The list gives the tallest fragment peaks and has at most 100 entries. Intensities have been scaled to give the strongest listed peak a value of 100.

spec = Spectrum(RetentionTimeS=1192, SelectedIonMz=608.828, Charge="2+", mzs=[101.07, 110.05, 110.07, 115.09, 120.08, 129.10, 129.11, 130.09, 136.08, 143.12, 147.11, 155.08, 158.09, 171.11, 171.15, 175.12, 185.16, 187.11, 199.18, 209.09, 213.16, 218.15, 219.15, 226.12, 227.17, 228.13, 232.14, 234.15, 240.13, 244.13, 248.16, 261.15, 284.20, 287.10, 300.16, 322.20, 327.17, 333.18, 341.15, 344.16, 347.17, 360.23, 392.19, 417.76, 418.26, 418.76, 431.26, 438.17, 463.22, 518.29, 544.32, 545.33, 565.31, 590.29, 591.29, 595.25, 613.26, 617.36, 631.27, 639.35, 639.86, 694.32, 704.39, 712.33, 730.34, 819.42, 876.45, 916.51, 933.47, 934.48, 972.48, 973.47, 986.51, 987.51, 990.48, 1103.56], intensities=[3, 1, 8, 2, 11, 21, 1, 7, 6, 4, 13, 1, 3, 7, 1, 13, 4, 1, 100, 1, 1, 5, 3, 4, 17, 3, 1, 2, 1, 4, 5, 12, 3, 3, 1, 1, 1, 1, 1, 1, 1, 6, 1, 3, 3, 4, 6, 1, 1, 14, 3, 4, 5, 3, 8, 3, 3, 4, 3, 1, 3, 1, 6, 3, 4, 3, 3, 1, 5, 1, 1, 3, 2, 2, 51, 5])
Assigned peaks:
147.11 → y1 +K
261.15 → y2 +N
360.23 → y3 +V
431.26 → y4 +A
518.29 → y5 +S
617.36 → y6 +V
704.39 → y7 +S
819.42 → y8 +D
876.45 → y9 +G
933.47 → y10 +G
990.48 → y11 +G
1103.56 → y12 +I
227.17 → b2 +II
284.20 → b3 +G
129.10 → y1-H2O
130.09 → y1-NH3
244.13 → y2-NH3
972.48 → y11-H2O
199.18 → a2
143.12 → internal IG-CO
171.11 → internal IG
187.11 → internal SV
228.13 → internal IGG
287.10 → internal GGGD
Proposed peptide: IIGGGDSVSAVNK
Est. probability: 99%
Monoisotopic mass: 1215.6459 Da
Share of listed intensity explained: 67%
Bond coverage: 12 of 12
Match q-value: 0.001
Measured neutral mass: 1215.641 Da
Cleavage: one end was not made by the enzyme

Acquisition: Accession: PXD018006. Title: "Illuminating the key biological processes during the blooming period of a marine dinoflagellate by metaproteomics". Organism: Prorocentrum donghaiense. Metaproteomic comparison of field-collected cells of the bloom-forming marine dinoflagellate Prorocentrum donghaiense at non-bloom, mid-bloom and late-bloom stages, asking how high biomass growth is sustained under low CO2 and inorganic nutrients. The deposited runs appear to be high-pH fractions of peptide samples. Sample conditions: material: cells (field phytoplankton); setting: coastal sea, dinoflagellate bloom area; extract: tryptic peptides, high-pH reversed-phase fraction. Protease: trypsin. MS instrument: Q Exactive HF | fragmentation: HCD.